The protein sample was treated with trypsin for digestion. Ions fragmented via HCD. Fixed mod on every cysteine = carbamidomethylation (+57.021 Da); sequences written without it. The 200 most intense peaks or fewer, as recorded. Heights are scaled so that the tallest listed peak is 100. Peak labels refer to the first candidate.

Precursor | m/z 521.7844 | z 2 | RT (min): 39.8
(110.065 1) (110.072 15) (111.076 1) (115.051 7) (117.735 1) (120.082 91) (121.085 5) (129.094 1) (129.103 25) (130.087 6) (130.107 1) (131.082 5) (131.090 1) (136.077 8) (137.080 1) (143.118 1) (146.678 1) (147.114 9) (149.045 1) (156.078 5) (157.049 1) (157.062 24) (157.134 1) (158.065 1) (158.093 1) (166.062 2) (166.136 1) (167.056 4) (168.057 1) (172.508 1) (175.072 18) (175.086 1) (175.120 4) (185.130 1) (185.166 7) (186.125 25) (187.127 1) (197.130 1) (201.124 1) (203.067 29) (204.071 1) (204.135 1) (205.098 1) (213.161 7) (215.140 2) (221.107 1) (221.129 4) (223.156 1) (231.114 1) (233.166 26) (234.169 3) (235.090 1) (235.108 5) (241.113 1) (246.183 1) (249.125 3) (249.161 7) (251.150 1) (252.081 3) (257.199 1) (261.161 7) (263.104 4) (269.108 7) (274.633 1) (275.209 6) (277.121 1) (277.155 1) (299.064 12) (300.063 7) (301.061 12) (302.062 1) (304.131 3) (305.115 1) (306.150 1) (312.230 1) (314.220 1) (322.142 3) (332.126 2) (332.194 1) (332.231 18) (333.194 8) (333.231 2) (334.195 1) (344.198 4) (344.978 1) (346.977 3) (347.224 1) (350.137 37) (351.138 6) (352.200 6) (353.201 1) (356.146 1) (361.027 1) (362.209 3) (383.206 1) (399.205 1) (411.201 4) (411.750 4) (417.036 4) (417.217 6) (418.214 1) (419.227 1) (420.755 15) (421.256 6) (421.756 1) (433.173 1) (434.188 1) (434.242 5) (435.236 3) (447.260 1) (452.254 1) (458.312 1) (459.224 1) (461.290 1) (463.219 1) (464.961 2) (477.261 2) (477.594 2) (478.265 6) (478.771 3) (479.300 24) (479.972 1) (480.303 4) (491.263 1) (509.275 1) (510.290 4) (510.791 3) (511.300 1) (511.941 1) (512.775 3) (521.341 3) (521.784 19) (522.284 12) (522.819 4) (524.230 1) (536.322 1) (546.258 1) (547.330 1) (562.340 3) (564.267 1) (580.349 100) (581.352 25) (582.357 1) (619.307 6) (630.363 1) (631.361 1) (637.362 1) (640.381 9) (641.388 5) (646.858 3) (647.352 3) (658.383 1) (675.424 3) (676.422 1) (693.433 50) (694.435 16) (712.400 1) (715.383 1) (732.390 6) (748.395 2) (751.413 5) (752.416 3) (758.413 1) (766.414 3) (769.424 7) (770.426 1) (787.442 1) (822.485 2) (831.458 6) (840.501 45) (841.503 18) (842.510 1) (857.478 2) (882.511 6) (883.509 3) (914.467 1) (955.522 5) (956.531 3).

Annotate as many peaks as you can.
147.114 [y1 +K] | 275.209 [y2 +K] | 332.231 [y3 +G] | 479.300 [y4 +F] | 580.349 [y5 +T] | 693.433 [y6 +I] | 347.224 [y6(2+)] | 840.501 [y7 +F] | 420.755 [y7(2+)] | 955.522 [y8 +D] | 478.265 [y8(2+)] | 203.067 [b2 +SD] | 350.137 [b3 +F] | 463.219 [b4 +I] | 564.267 [b5 +T] | 129.103 [y1-H2O] | 130.087 [y1-NH3] | 257.199 [y2-H2O] | 314.220 [y3-H2O] | 461.290 [y4-H2O] | 562.340 [y5-H2O] | 675.424 [y6-H2O] | 822.485 [y7-H2O] | 411.750 [y7-H2O(2+)] | 332.126 [b3-H2O] | 546.258 [b5-H2O] | 175.072 [a2] | 322.142 [a3] | 512.775 [parent-H2O(2+)] | 521.784 [parent(2+)] | 186.125 [int GK] | 197.130 [int IT-H2O] | 205.098 [int FG] | 215.140 [int IT] | 221.129 [int TF-CO] | 231.114 [int TF-H2O] | 233.166 [int FI-CO] | 235.108 [int DF-CO] | 249.125 [int TF] | 261.161 [int FI] | 263.104 [int DF] | 333.194 [int FGK] | 344.198 [int FIT-H2O] | 362.209 [int FIT] | 434.242 [int TFGK] | 509.275 [int FITF] | 120.082 [Imm-F] | 121.085 [Imm-F M+1] | 130.107 [y1-H2O M+1] | 131.090 [y1-NH3 M+1] | 187.127 [int GK M+1] | 204.071 [b2 M+1] | 234.169 [int FI-CO M+1] | 334.195 [int FGK M+1] | 351.138 [b3 M+1] | 421.256 [y7(2+) M+1] | 421.756 [y7(2+) M+2] | 478.771 [y8(2+) M+1] | 480.303 [y4 M+1] | 522.284 [parent(2+) M+1] | 581.352 [y5 M+1] | 582.357 [y5 M+2] | 676.422 [y6-H2O M+1] | 694.435 [y6 M+1] | 841.503 [y7 M+1] | 842.510 [y7 M+2] | 956.531 [y8 M+1]

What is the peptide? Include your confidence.
SDFITFGKK
Reliability: 0.99
Close rivals: none

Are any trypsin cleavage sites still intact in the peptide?
It contains 1, located after K8.